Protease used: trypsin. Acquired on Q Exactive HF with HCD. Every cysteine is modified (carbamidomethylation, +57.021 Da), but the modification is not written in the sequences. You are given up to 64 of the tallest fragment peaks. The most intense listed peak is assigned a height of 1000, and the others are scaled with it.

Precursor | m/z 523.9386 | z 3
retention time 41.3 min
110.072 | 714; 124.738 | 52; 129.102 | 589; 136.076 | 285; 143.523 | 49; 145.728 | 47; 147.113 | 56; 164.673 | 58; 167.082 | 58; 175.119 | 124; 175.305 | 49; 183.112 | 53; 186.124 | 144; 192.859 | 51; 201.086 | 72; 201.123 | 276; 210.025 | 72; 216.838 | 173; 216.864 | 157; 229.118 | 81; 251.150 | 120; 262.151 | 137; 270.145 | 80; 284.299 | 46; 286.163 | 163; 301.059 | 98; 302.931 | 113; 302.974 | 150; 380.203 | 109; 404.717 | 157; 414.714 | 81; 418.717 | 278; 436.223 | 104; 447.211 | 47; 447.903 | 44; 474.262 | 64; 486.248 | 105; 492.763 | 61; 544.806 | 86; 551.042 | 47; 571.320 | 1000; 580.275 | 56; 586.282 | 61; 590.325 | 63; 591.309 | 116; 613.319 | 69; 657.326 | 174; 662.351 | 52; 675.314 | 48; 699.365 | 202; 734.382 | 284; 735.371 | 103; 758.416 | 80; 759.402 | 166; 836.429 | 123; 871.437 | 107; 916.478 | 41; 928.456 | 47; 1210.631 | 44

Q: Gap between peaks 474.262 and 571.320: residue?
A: Difference 97.058, in line with proline (P) (residue mass 97.053).

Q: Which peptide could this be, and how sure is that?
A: AGKAEELHYPLGER, 99%

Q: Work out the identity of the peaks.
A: 175.119 = y1 +R; 474.262 = y4 +LGE; 571.320 = y5 +P; 286.163 = y5++; 734.382 = y6 +Y; 871.437 = y7 +H; 436.223 = y7++; 492.763 = y8++ +L; 657.326 = y11++ +AEE; 586.282 = b6; 699.365 = b7 +L; 836.429 = b8 +H; 418.717 = b8++; 186.124 = internal-GK; 201.086 = internal-AE; 251.150 = internal-LH; 110.072 = immonium H; 136.076 = immonium Y